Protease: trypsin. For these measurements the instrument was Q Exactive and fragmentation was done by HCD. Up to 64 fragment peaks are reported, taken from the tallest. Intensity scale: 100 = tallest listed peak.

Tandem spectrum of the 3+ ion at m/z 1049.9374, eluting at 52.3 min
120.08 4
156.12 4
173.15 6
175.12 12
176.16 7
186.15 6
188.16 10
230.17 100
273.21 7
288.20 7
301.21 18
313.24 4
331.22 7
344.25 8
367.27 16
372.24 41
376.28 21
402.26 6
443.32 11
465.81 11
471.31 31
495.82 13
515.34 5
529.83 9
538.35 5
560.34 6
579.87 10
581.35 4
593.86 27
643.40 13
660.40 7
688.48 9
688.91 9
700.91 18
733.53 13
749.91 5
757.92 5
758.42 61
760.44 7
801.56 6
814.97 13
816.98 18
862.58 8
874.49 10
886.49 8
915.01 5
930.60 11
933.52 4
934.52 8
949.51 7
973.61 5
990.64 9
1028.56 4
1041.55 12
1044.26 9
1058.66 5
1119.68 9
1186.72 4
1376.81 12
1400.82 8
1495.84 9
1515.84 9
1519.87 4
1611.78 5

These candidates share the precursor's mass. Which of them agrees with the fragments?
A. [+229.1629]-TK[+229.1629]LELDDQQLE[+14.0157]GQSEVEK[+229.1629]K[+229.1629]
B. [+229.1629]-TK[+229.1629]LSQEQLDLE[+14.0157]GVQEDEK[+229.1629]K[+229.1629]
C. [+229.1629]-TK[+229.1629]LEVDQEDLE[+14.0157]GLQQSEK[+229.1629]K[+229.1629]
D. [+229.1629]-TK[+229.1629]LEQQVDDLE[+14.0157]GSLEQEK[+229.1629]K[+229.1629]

The answer is [+229.1629]-TK[+229.1629]LEQQVDDLE[+14.0157]GSLEQEK[+229.1629]K[+229.1629], option D. b and y ion matches: 10 for A, 7 for B, 10 for C and 32 for D.

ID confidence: probable, 90%
Explained peaks:
m/z 376.28: y1
m/z 733.53: y2
m/z 367.27: y2++
m/z 862.58: y3
m/z 990.64: y4
m/z 495.82: y4++
m/z 1119.68: y5
m/z 560.34: y5++
m/z 660.40: y7++
m/z 1376.81: y8
m/z 688.91: y8++
m/z 1519.87: y9
m/z 760.44: y9++
m/z 816.98: y10++
m/z 874.49: y11++
m/z 331.22: b1
m/z 688.48: b2
m/z 801.56: b3
m/z 930.60: b4
m/z 465.81: b4++
m/z 1058.66: b5
m/z 529.83: b5++
m/z 1186.72: b6
m/z 593.86: b6++
m/z 643.40: b7++
m/z 1400.82: b8
m/z 700.91: b8++
m/z 1515.84: b9
m/z 758.42: b9++
m/z 814.97: b10++
m/z 886.49: b11++
m/z 915.01: b12++
m/z 973.61: y4-NH3
m/z 749.91: b9-NH3++
m/z 949.51: b13-H2O++
m/z 1044.26: parent-NH3+++
m/z 230.17: tag ion